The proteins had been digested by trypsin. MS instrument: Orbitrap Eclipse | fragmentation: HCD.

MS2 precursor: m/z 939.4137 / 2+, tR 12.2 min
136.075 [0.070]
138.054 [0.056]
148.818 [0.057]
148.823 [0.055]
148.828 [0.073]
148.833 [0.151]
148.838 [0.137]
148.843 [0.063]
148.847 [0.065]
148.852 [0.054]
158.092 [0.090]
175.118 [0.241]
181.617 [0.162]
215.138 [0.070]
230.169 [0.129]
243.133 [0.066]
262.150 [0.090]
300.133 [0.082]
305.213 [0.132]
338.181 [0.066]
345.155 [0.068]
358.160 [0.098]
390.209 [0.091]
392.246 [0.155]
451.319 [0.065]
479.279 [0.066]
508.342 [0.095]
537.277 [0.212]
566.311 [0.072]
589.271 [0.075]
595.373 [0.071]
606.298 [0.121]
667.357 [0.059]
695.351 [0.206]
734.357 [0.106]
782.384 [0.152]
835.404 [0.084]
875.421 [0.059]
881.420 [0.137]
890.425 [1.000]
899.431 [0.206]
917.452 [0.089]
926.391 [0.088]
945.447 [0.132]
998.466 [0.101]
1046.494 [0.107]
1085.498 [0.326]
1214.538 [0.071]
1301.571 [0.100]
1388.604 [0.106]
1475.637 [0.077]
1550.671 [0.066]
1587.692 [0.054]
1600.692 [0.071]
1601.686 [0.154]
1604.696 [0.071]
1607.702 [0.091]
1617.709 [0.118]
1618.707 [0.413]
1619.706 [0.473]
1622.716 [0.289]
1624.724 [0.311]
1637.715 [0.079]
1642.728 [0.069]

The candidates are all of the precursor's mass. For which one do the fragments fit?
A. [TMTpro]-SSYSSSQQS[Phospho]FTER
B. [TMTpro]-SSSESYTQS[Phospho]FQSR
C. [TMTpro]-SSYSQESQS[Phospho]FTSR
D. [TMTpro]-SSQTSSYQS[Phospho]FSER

B, namely [TMTpro]-SSSESYTQS[Phospho]FQSR. b and y ions that find a matching peak: 3 for A, 11 for B, 4 for C and 3 for D.

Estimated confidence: confident, 99%
Assignments:
mz,ion
175.118,y1
262.150,y2
390.209,y3
537.277,y4
392.246,b1
479.279,b2
566.311,b3
695.351,b4
782.384,b5
945.447,b6
1046.494,b7
158.092,y1-NH3
606.298,y5-H3PO4
734.357,y6-H3PO4
835.404,y7-H3PO4
998.466,y8-H3PO4
1085.498,y9-H3PO4
1214.538,y10-H3PO4
1301.571,y11-H3PO4
1388.604,y12-H3PO4
667.357,a4
917.452,a6
890.425,precursor-H3PO4++
136.075,imm. Y
305.213,cleaved tag